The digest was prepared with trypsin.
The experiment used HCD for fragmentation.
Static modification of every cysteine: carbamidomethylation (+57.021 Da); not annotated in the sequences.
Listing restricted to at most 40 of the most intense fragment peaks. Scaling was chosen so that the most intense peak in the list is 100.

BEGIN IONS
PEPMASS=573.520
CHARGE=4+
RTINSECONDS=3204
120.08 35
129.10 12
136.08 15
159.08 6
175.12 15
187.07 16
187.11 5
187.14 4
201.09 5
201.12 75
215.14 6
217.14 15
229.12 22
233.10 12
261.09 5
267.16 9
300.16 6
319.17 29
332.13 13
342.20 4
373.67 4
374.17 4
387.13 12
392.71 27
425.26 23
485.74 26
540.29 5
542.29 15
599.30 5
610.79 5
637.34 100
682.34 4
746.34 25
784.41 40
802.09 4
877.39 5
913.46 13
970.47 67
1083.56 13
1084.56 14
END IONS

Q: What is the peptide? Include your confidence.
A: DLLEQM[+15.9949]MAEMIGEFPDLHR
Confidence in the match: 0.90
Could also be: DLLEQMM[+15.9949]AEMIGEFPDLHR (0.05)
The site of the modification is ambiguous.

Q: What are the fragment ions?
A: imm F = 120.08; int. GE-CO = 159.08; y1 = 175.12; int. GE = 187.07; int. AE = 201.09; a2 = 201.12; b2 = 229.12; int. EM-CO = 233.10; int. EM = 261.09; int. IGE = 300.16; y5++ = 319.17; int. MAE = 332.13; b3 = 342.20; int. EMI = 374.17; y6++ = 392.71; y3 = 425.26; y8++ = 485.74; y4 = 540.29; y9++ = 542.29; b5 = 599.30; y5 = 637.34; b6-CH4SO = 682.34; b6 = 746.34; y6 = 784.41; b7 = 877.39; y7 = 913.46; y8 = 970.47; y9 = 1083.56; y9 isotope = 1084.56